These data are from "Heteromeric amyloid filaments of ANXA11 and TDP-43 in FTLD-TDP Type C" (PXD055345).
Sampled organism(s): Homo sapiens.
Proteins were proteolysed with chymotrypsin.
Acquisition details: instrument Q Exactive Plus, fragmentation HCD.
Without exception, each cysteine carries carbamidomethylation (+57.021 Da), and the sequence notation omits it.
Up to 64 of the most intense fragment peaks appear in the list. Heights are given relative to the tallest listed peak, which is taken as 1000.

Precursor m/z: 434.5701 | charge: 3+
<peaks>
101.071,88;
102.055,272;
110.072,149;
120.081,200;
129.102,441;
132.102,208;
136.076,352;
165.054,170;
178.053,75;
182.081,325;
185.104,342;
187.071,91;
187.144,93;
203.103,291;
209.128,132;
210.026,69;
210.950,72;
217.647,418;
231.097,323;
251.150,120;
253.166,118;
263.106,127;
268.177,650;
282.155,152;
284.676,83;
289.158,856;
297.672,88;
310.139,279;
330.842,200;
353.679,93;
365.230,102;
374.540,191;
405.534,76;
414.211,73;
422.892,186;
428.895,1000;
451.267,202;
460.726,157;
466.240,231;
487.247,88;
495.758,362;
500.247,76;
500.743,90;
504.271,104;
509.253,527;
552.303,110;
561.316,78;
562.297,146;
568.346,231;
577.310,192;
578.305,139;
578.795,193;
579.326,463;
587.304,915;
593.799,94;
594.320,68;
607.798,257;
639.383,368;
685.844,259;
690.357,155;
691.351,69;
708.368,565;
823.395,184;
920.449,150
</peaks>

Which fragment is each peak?
182.081,y1
451.267,y3
579.326,y4
708.368,y5
823.395,y6
920.449,y7
460.726,y7++
509.253,y8++
587.304,y9++
297.672,b5++
504.271,b8++
561.316,y4-H2O
562.297,y4-NH3
690.357,y5-H2O
500.247,y8-H2O++
500.743,y8-NH3++
578.795,y9-NH3++
268.177,b2-NH3
365.230,b3-NH3
577.310,b5-NH3
289.158,b5-NH3++
353.679,b6-NH3++
495.758,b8-NH3++
552.303,b9-NH3++
428.895,parent-NH3+++
310.139,int(PPD)
414.211,int(EQR)
466.240,int(RPPD)
101.071,imm Q
102.055,imm E
136.076,imm Y

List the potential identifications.
- KRPPDEQRLY [high, 99%]

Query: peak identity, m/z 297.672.
m/z 297.672 = b5++; the first 5 residues (KRPPD), charge 2+.

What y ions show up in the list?
y1, y3, y4, y5, y6, y7, y8 and y9.